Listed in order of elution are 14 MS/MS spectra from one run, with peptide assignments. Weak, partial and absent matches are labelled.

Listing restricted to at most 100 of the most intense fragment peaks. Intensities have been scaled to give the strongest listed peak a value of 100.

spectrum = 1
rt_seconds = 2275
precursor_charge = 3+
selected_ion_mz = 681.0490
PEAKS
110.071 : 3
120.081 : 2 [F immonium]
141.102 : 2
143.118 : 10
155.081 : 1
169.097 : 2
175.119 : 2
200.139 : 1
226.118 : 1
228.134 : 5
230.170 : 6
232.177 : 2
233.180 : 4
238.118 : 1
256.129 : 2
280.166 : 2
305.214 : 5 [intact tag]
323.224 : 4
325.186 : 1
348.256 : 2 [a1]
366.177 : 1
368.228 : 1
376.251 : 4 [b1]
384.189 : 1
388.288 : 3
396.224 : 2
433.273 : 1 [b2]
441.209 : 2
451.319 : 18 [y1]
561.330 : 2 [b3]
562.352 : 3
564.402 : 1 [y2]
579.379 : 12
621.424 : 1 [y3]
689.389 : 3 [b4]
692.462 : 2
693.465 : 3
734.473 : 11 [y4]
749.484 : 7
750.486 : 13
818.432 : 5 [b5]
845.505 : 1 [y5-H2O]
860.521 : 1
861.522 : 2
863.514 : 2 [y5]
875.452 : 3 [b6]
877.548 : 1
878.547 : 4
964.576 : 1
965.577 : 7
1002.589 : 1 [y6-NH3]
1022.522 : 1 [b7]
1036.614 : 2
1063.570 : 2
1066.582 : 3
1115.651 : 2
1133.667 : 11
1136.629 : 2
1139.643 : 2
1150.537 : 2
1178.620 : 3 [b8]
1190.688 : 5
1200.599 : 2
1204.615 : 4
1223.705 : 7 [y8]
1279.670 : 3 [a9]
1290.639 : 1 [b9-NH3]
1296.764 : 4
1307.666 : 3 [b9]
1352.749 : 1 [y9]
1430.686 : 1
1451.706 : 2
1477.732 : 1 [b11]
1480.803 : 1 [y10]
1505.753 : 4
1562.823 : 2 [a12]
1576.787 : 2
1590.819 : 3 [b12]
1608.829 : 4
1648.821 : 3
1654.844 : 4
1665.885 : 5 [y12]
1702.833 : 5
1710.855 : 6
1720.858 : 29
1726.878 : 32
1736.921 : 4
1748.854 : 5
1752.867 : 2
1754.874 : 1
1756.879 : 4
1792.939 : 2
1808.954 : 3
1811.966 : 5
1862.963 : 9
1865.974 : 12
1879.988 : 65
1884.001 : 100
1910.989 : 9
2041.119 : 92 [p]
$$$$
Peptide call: [+304.2071]-AGQQEGFREP[+15.9949]GLK[+304.2071] - weak, 40%

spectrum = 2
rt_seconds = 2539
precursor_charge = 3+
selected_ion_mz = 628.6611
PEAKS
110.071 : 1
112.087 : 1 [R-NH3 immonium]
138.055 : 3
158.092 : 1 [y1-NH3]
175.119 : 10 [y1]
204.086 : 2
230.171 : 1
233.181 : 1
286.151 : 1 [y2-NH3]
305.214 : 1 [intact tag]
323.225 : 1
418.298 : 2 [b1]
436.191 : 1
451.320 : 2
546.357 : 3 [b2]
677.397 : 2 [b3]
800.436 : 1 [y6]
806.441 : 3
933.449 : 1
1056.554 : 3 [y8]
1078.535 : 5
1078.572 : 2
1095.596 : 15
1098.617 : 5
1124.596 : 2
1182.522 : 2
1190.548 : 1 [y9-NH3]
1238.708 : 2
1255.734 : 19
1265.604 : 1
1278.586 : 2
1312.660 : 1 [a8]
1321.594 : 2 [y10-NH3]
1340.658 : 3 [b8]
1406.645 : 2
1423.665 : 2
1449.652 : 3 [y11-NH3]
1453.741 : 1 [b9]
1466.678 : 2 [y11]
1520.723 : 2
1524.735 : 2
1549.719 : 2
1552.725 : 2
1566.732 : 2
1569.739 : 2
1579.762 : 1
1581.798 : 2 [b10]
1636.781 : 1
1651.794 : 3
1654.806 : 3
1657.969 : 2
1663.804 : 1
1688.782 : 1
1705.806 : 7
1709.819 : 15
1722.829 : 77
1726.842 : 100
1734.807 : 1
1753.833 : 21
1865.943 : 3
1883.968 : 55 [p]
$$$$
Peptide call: [+304.2071]-LQMEQQQQLQQR with a sodium ion in place of a proton (+21.982 Da) (unlocalised) - weak, 40%

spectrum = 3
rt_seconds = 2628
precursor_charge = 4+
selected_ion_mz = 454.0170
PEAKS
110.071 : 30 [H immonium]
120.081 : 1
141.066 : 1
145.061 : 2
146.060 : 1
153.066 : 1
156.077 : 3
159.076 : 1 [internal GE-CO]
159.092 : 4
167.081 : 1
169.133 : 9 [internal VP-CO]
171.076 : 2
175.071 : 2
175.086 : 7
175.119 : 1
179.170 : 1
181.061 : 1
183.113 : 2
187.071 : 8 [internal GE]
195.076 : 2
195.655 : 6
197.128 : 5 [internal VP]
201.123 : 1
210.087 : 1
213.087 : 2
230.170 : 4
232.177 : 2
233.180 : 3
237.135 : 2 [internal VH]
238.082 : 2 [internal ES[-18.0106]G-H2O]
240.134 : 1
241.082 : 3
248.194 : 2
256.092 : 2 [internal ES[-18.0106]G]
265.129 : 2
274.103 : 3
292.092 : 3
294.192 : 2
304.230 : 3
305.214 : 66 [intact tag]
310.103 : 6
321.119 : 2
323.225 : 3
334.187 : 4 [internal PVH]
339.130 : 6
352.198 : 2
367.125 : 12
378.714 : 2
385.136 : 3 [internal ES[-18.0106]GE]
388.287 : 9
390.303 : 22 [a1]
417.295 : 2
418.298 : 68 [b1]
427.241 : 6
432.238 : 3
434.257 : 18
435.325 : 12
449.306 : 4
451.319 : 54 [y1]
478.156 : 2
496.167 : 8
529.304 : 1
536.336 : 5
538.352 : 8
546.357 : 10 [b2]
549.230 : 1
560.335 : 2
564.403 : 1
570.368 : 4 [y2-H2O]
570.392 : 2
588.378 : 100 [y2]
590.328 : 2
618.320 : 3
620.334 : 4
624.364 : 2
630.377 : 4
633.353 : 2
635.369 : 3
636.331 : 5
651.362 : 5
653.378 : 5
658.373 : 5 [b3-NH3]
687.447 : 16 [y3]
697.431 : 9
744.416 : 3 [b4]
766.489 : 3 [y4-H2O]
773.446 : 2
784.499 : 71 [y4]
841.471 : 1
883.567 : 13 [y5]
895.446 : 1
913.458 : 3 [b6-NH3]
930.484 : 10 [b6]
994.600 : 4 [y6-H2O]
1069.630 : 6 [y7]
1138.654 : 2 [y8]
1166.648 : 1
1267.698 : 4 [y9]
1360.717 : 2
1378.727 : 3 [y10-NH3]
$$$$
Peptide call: [+304.2071]-LQES[-18.0106]GEVPVHK[+304.2071] - moderate, 65% / [+304.2071]-LQE[-18.0106]SGEVPVHK[+304.2071] - very weak, 10% / [+304.2071]-LQESGE[-18.0106]VPVHK[+304.2071] - very weak, 10%

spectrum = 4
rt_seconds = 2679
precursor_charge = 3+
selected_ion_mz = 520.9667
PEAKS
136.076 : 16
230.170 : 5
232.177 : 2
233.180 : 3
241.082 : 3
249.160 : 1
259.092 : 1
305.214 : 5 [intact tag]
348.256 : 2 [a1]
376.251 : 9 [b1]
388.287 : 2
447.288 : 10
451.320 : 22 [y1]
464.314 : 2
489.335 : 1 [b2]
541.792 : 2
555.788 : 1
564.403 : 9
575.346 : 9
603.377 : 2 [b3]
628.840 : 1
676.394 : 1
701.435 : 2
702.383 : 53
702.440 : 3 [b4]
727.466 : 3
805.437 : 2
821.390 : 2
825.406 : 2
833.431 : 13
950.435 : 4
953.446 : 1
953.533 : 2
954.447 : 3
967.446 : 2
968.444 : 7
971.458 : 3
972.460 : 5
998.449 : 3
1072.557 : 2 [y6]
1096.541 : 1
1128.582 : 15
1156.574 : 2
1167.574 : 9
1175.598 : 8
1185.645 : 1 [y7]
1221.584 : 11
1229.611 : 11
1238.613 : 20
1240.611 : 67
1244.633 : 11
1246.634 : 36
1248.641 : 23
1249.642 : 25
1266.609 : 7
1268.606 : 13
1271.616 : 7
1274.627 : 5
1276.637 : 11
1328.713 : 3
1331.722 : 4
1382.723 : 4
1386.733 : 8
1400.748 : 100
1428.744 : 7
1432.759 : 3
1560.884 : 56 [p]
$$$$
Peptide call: [+304.2071]-AINVQEEK[+304.2071] + a sodium ion in place of a proton (+21.982 Da) (site open) - weak, 40% / [+304.2071]-AAQEEYIK[+304.2071] isolated at M+1 - very weak, 25%

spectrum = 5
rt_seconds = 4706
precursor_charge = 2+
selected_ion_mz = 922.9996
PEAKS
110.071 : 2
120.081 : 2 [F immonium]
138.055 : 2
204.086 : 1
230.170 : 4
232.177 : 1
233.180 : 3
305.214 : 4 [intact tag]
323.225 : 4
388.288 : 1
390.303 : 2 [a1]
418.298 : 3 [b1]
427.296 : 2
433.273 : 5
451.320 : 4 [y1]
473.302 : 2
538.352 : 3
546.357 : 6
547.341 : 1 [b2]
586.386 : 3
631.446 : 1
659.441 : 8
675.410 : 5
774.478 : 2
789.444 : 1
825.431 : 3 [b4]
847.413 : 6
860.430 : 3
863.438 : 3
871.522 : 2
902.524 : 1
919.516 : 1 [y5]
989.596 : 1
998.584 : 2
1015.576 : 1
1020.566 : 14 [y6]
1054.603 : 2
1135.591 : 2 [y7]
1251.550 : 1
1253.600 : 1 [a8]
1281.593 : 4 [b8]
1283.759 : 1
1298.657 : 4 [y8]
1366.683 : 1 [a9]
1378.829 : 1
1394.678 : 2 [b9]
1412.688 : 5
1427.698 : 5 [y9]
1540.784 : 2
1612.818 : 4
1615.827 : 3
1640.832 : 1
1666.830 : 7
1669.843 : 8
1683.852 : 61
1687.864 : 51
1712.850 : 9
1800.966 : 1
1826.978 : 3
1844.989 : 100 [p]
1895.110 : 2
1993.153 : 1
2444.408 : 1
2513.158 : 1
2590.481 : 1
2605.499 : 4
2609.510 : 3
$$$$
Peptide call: [+304.2071]-IEYDTFGELK[+304.2071], carrying a sodium ion in place of a proton (+21.982 Da) at an undetermined site - weak, 40%

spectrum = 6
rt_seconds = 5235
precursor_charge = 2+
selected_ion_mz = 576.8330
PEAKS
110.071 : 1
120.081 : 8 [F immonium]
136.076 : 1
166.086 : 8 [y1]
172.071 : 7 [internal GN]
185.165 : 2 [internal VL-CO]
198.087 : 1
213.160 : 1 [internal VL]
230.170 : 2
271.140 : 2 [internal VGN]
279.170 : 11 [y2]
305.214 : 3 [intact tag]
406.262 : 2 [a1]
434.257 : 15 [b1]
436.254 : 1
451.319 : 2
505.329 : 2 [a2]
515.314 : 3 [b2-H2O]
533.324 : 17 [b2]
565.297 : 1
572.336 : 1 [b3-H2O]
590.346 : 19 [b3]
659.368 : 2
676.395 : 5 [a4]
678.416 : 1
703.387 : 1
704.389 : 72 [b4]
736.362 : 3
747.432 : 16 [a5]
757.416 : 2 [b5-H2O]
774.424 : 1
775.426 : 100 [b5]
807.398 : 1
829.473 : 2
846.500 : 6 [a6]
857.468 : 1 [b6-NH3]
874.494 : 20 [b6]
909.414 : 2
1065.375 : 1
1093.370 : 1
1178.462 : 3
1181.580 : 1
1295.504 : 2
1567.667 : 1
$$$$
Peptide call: [+304.2071]-EVGNAVLF - very strong, 99%

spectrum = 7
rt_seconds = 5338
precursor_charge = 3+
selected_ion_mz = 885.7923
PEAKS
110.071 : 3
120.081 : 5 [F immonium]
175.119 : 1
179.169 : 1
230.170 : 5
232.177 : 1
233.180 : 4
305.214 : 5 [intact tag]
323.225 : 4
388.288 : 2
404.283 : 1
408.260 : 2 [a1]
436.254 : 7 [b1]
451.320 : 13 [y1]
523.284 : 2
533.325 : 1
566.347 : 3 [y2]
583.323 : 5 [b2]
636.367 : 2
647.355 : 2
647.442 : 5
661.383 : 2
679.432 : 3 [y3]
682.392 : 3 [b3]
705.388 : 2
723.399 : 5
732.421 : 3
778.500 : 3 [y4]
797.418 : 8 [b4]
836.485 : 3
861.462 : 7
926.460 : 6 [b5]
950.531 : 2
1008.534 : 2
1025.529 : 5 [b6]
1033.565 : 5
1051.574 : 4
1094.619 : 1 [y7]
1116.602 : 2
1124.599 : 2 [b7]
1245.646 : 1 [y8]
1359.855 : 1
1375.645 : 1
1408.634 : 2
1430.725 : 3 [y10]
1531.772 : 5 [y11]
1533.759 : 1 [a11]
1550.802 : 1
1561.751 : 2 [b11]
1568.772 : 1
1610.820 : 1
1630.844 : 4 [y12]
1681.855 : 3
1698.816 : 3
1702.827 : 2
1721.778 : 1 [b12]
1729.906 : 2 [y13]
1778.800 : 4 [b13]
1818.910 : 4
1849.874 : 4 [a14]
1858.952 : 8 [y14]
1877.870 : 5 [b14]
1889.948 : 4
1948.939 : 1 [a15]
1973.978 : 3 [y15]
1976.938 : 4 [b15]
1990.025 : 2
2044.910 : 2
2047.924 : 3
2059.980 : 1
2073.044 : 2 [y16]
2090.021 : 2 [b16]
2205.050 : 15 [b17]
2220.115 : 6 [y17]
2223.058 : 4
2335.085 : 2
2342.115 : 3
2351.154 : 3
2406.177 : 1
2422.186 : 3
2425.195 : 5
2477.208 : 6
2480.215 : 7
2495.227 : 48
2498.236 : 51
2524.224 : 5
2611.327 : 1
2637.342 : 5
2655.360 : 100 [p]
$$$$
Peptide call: [+304.2071]-MFVDEVVTGQEC[+57.0215]GVVLDK[+304.2071] plus a sodium ion in place of a proton (+21.982 Da), site not determined - strong, 90%

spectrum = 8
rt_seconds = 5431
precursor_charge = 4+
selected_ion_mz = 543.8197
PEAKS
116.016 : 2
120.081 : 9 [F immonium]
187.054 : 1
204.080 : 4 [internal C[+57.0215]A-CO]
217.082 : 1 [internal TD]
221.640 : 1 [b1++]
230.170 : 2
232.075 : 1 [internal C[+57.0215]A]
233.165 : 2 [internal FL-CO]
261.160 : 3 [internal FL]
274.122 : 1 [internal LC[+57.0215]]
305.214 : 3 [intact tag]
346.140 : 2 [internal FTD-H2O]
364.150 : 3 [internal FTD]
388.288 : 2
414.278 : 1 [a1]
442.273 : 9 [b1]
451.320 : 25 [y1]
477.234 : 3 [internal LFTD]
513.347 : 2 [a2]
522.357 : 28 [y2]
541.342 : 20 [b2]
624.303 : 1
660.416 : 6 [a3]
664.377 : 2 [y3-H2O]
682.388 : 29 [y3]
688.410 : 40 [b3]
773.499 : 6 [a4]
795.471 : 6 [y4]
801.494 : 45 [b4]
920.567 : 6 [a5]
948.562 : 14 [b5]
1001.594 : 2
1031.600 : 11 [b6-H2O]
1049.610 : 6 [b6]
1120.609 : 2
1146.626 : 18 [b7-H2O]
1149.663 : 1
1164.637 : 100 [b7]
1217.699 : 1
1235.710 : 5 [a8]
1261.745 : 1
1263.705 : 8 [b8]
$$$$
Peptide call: [+304.2071]-HVFLFTDVLLC[+57.0215]AK[+304.2071] isolated at M+1 - very strong, 99%

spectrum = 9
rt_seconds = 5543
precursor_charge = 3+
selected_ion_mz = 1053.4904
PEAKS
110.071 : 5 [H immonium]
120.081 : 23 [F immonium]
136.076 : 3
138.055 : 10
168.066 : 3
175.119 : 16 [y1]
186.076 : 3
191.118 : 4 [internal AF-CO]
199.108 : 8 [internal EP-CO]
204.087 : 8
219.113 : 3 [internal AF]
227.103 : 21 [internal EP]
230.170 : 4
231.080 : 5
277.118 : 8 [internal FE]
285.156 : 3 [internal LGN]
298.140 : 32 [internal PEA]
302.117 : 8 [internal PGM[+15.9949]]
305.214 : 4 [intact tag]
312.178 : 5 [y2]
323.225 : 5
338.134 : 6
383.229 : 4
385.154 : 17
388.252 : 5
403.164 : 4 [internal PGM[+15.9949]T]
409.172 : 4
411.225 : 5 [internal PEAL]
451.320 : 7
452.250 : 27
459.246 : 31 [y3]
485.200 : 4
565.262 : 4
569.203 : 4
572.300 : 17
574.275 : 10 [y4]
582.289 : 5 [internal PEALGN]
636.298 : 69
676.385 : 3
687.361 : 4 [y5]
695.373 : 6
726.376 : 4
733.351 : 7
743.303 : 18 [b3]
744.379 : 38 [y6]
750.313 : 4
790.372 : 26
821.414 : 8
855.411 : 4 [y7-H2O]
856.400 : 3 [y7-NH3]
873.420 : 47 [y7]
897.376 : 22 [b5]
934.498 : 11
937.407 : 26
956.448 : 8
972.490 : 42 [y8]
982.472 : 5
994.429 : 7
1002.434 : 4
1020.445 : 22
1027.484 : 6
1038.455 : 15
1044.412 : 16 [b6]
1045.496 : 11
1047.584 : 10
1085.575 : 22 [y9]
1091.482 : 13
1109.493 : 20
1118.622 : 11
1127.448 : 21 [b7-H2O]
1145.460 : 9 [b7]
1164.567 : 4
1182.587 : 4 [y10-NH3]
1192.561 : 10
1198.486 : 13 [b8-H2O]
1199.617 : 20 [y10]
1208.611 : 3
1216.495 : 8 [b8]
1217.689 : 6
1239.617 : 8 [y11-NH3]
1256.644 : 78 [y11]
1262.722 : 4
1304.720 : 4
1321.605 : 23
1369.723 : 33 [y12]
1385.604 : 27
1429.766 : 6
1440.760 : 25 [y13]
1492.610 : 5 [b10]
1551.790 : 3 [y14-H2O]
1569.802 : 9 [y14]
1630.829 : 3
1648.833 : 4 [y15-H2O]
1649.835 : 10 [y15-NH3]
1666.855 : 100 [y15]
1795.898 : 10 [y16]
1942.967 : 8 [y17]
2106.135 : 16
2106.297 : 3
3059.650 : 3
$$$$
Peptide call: [+304.2071]-M[+31.9898]C[+57.0215]DPGM[+15.9949]TAFEPEALGNLVEGLDFHR - moderate, 80%

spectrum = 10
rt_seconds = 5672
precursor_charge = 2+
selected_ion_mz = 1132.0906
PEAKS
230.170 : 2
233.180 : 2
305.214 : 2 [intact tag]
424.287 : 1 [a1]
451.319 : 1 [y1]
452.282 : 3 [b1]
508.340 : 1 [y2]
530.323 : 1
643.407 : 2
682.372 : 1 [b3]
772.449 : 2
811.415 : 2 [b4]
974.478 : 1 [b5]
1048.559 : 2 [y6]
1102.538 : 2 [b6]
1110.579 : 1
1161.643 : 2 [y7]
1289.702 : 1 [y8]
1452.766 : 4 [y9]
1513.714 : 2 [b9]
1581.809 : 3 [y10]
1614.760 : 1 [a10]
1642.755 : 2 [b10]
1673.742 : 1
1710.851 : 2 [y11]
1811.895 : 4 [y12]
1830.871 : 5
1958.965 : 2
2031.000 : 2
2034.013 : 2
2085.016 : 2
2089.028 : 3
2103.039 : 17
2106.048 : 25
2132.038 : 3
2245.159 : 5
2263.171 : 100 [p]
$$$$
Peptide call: [+304.2071]-FTEEYQLFEELGK[+304.2071], carrying a sodium ion in place of a proton (+21.982 Da) at an undetermined site - strong, 90%

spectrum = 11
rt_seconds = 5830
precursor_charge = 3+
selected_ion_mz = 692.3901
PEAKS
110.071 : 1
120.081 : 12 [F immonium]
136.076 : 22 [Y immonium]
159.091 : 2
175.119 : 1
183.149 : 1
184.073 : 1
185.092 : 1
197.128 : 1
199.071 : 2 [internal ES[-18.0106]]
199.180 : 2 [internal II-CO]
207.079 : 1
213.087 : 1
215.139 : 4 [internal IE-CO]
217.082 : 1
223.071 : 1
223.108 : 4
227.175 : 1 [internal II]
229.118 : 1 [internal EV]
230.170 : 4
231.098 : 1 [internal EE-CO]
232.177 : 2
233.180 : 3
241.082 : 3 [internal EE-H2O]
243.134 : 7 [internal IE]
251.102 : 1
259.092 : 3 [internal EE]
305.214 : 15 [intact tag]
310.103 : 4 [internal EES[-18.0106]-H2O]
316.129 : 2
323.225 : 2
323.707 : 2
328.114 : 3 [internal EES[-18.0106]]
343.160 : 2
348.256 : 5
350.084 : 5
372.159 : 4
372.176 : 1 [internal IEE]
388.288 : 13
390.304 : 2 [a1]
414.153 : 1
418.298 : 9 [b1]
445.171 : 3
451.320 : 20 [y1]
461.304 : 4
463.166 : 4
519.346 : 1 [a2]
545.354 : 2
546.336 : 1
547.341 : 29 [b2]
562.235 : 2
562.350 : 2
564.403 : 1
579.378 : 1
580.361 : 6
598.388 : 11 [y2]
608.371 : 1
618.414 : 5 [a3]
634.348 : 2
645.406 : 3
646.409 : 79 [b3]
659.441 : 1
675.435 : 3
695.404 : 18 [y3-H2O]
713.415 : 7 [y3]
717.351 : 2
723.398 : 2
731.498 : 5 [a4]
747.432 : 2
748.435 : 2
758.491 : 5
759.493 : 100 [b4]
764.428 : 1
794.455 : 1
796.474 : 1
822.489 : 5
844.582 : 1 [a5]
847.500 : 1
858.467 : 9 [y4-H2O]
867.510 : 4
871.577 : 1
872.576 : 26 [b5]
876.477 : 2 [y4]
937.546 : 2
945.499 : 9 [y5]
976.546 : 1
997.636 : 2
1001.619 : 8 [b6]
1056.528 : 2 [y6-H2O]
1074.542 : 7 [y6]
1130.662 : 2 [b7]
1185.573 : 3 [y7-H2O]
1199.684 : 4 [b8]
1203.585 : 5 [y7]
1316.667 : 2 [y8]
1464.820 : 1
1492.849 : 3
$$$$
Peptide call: [+304.2071]-LEVIIEES[-18.0106]YDFK[+304.2071] - moderate, 75% / [+304.2071]-LEVIIEESYD[-18.0106]FK[+304.2071] - very weak, 10%

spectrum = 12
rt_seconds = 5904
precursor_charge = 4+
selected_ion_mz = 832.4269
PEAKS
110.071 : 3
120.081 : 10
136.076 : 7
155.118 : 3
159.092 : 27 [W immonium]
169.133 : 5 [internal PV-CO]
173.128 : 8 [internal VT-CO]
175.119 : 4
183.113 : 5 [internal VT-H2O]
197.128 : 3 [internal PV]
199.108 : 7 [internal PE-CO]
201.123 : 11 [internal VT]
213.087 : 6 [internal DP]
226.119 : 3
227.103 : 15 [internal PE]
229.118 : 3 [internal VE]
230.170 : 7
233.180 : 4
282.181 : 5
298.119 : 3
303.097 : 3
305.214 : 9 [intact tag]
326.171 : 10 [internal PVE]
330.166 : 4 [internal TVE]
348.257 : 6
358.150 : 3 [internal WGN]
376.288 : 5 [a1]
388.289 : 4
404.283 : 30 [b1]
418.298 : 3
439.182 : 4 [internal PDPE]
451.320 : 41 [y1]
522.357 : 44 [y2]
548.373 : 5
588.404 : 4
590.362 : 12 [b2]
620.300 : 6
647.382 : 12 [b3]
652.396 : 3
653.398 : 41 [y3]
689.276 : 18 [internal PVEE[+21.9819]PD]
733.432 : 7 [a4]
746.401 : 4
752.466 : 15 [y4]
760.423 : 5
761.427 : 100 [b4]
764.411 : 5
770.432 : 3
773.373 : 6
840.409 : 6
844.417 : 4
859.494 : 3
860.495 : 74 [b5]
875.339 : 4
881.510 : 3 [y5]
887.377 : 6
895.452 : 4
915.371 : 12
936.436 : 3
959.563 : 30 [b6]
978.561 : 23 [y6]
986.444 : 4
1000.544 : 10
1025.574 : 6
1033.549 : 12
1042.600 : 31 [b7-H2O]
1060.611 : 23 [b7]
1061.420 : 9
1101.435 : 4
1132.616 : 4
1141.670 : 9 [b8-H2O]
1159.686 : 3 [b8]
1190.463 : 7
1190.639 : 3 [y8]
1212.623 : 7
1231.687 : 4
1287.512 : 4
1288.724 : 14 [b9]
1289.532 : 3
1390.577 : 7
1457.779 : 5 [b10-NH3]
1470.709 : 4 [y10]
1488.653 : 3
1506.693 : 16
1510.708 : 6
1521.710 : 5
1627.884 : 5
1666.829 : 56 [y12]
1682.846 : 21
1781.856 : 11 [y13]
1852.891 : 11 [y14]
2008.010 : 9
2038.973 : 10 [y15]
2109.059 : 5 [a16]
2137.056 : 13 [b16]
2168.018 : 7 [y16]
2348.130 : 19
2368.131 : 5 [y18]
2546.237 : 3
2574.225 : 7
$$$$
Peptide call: [+304.2071]-VWGNVVTVEWADPVEEPDPEVMAK[+304.2071] with a sodium ion in place of a proton (+21.982 Da) (unlocalised) - strong, 90%

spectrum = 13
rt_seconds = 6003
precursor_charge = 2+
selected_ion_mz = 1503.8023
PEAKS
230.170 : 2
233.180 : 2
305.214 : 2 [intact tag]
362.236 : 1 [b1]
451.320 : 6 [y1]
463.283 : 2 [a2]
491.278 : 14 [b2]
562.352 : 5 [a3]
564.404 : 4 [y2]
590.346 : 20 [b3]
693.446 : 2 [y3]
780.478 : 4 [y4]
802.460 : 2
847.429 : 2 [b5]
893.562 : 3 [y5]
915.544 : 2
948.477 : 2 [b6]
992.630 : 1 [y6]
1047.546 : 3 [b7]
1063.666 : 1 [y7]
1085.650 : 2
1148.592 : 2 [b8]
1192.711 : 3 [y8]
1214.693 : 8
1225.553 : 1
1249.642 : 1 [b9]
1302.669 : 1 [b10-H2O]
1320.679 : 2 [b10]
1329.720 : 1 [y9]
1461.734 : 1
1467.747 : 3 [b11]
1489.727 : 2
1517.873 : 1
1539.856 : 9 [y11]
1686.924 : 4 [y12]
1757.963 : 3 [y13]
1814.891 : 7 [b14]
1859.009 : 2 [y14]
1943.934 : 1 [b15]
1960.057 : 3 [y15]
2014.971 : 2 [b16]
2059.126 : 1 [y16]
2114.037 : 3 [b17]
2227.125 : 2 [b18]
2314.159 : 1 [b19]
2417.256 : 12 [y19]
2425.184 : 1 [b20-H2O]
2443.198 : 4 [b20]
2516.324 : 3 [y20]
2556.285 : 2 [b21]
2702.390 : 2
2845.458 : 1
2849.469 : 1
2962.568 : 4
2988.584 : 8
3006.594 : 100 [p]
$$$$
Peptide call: [+304.2071]-GEVPC[+57.0215]TVTTAFPLDEAVLSELK[+304.2071] + a sodium ion in place of a proton (+21.982 Da) (site open) - strong, 90%

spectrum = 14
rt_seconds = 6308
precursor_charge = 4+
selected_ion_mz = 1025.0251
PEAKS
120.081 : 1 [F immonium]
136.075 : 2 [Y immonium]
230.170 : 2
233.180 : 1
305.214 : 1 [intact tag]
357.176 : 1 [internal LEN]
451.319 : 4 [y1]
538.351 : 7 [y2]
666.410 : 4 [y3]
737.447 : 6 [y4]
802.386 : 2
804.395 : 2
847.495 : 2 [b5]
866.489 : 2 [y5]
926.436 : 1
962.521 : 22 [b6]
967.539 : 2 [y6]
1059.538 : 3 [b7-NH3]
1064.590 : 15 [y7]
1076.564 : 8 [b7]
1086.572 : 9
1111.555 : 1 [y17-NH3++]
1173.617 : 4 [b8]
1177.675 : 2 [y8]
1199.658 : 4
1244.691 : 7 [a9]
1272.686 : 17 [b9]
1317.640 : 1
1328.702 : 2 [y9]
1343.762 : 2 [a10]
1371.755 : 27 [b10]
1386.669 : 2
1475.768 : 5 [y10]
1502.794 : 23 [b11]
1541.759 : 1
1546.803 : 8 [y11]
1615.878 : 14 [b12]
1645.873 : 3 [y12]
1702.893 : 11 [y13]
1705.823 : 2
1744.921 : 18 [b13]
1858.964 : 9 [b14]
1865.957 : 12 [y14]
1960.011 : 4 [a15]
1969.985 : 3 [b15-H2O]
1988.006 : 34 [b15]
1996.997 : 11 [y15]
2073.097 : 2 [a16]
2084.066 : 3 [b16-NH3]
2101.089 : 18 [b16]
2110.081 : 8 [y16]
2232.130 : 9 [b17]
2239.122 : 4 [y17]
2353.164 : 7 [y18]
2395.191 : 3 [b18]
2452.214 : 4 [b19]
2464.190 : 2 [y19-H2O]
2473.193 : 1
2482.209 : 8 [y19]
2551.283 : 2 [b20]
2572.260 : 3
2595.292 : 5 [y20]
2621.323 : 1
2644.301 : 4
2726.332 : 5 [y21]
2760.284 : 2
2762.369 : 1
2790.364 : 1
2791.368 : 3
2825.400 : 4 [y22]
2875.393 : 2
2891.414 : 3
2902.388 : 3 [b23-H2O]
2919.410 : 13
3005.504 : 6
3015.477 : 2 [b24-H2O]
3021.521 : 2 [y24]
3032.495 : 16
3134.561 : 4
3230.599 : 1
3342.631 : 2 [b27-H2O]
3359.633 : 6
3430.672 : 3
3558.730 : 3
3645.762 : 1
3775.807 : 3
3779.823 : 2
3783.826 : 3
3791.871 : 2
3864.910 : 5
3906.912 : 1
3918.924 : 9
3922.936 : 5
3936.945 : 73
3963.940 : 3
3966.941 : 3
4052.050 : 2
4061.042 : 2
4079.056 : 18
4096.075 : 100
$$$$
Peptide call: [+304.2071]-SAIRDDNPVVMLENELMYGVAFELPTEAQSK[+304.2071], carrying a sodium ion in place of a proton (+21.982 Da) at an undetermined site - strong, 90%

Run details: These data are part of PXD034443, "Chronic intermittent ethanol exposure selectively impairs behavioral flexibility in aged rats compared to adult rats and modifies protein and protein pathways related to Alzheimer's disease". The biological material was derived from Rattus norvegicus. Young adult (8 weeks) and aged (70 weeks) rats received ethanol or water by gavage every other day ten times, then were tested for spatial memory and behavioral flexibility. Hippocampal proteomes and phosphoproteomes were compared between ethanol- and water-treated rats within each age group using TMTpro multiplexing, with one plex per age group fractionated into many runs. The sample: material: hippocampus; time: aged (70 weeks old at start); tmt mix: ethanol gavage and water gavage rats; fraction: 23. The proteins underwent trypsin digestion. Data acquired on Q Exactive HF.